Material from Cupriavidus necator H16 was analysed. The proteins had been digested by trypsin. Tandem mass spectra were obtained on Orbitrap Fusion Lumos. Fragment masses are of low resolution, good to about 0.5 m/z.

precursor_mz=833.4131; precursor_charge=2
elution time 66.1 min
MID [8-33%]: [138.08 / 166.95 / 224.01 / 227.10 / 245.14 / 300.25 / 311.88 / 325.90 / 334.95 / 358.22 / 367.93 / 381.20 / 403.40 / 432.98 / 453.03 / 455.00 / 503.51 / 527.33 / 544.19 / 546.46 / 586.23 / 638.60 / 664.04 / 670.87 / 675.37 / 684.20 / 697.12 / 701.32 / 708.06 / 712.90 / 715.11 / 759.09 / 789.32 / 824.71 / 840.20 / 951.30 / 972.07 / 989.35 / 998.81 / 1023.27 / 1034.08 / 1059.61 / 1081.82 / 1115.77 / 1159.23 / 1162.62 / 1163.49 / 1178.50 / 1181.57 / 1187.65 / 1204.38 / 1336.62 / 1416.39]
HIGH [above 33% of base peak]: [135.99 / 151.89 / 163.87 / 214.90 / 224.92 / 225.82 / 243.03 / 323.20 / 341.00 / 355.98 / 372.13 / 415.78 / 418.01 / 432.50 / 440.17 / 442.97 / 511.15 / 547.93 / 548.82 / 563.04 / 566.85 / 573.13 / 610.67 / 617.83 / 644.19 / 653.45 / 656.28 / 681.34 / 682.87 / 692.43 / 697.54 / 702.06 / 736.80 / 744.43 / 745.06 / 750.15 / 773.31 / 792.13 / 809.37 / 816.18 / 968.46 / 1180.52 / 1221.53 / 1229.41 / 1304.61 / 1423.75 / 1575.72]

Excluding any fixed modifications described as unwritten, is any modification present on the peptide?
No modification to report.

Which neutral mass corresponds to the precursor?
The neutral mass is 1664.812 Da, from (m/z − 1.00728) × 2.

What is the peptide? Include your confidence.
QNENPDQPVVIAADR
Assignment confidence: very strong, 99%
Competing matches: none found

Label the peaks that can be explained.
| m/z | ion |
|---|---|
| 644.19 | y6 |
| 840.20 | y8 |
| 968.46 | y9 |
| 1180.52 | y11 |
| 1423.75 | y13 |
| 243.03 | b2 |
| 372.13 | b3 |
| 1162.62 | y11-H2O |
| 224.92 | b2-H2O |
| 214.90 | a2 |
| 1181.57 | y11 isotope |

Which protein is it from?
Biopolymer transport protein (exbD2, Q0K7W3), residues 102 to 116.

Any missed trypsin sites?
Missed sites: 0.